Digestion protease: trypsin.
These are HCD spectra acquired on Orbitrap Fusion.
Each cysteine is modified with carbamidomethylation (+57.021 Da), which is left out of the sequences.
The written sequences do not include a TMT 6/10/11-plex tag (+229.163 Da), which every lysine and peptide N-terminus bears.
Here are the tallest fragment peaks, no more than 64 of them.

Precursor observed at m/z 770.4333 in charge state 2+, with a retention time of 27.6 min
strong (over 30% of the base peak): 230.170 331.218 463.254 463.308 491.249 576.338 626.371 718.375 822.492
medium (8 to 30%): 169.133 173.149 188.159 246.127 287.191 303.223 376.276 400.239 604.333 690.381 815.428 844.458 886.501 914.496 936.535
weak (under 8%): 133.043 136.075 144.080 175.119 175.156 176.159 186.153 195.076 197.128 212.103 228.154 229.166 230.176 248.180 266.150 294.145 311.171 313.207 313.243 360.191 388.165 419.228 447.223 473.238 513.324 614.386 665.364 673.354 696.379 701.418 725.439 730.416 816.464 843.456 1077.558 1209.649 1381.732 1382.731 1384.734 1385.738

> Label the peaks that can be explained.
376.276 y(1) +K, 463.308 y(2) +S, 626.371 y(3) +Y, 725.439 y(4) +V, 822.492 y(5) +P, 936.535 y(6) +N, 1209.649 y(8) +CI, 331.218 b(1) +T, 491.249 b(2) +C, 604.333 b(3) +I, 718.375 b(4) +N, 815.428 b(5) +P, 914.496 b(6) +V, 1077.558 b(7) +Y, 473.238 b(2)-H2O, 303.223 a(1), 463.254 a(2), 576.338 a(3), 690.381 a(4), 886.501 a(6), 169.133 internal-PV-CO, 197.128 internal-PV, 212.103 internal-NP, 311.171 internal-NPV, 360.191 internal-PVY, 388.165 internal-CIN, 447.223 internal-PVYS, 133.043 C(cam) immonium, 136.075 Y immonium, 230.170 cleaved tag

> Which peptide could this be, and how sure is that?
TCINPVYSK
Confidence: 99%

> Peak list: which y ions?
y1, y2, y3, y4, y5, y6 and y8.

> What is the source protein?
Copine 4 (Cpne4, A0ABK0LVU1), residues 87 to 95 (not unique: other genes encoding it, 1).

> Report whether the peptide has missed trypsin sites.
None were missed.